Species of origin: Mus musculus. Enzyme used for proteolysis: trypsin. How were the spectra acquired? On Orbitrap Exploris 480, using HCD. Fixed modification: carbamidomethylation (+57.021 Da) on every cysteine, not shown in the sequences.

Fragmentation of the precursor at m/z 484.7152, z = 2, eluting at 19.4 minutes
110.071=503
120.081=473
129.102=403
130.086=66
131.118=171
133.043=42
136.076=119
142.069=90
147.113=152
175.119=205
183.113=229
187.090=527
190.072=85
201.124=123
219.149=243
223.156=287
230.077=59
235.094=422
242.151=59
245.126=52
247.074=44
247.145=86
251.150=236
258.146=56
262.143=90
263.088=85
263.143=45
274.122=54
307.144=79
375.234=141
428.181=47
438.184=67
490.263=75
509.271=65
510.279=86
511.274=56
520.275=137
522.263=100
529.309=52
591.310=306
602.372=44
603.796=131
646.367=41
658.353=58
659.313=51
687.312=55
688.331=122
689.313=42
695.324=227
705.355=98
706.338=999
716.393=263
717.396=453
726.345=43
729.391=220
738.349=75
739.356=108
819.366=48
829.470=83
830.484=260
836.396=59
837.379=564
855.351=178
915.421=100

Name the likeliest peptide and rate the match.
MMN(+0.98)TDLSR 99%

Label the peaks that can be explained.
y6 (706.338) | y7 (837.379) | a2 (235.094) | y5 (591.310) | y1 (175.119) | y3 (375.234) | y6-H2O (688.331) | b2 (263.088) | y4 (490.263) | y2-NH3 (245.126) | y7-H2O (819.366) | y6-NH3 (689.313)

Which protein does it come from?
Large ribosomal subunit protein uL4 (Rpl4, Q9D8E6), residues 284 to 291.

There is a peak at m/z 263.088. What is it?
The peak at m/z 263.088 is assigned to b2, which represents the first 2 residues (MM), charge 1+.

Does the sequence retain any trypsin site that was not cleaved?
No, none.